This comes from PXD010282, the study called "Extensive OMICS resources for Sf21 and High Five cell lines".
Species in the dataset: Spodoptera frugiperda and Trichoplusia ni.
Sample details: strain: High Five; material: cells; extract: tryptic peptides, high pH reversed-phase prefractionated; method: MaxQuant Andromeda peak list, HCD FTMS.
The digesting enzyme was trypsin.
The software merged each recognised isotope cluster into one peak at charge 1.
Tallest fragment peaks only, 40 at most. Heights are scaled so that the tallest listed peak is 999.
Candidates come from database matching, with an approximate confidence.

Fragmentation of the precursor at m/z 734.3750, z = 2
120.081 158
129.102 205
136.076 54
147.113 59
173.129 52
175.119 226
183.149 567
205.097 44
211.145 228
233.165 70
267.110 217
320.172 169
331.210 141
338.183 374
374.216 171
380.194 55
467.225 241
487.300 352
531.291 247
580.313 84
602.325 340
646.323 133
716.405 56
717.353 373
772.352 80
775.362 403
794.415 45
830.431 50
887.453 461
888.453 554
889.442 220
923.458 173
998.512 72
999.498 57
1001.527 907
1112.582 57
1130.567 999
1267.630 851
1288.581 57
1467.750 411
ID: SLHELLEDAEGVR
Assignment confidence: very high, 99%
Calculated monoisotopic mass: 1466.7365 Da
Precursor error: -0.7 ppm
Cleavages seen: 9 of 12
Precursor neutral mass: 1466.735 Da
Residues the ladder does not order: S1-L2, A9-E10, G11-V12
Ion assignments:
y10 1130.567
y9 1001.527
y11 1267.630
y8 888.453
prec 1467.750
y7 775.362
b3 338.183
y5 531.291
b4 467.225
y1 175.119
HE internal 267.110
b3-H2O 320.172
y3 331.210
y6 646.323
b5 580.313
LHE internal 380.194
a2 173.129